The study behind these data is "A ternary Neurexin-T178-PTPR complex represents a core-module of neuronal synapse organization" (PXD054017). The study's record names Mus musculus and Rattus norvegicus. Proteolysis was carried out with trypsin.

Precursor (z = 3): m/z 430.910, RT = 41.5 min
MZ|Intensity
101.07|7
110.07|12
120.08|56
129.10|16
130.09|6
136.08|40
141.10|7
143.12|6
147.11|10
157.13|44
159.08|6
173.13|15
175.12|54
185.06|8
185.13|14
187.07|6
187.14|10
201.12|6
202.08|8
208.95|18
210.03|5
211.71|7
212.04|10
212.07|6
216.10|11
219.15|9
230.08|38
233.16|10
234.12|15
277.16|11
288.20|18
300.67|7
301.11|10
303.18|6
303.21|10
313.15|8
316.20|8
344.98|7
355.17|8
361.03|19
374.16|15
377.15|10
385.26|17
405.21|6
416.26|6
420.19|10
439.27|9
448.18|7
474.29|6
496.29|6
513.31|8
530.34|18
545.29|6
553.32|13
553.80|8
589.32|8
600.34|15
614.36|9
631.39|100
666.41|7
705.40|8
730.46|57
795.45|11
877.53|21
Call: LADNFVTNIKR
Probability correct: 99%
Modified residues: none
Bonds covered: 9 of 10
Peak assignments:
m/z 175.12: y1 +R
m/z 303.21: y2 +K
m/z 530.34: y4 +NI
m/z 631.39: y5 +T
m/z 316.20: y5++
m/z 730.46: y6 +V
m/z 877.53: y7 +F
m/z 439.27: y7++
m/z 496.29: y8++ +N
m/z 553.80: y9++ +D
m/z 589.32: y10++ +A
m/z 185.13: b2 +LA
m/z 513.31: y4-NH3
m/z 614.36: y5-NH3
m/z 545.29: y9-NH3++
m/z 157.13: a2
m/z 159.08: int(AD-CO)
m/z 173.13: int(VT-CO)
m/z 187.07: int(AD)
m/z 201.12: int(VT)
m/z 202.08: int(DN-CO)
m/z 216.10: int(TN)
m/z 230.08: int(DN)
m/z 301.11: int(ADN)
m/z 377.15: int(DNF)
m/z 448.18: int(ADNF)
m/z 120.08: Imm-F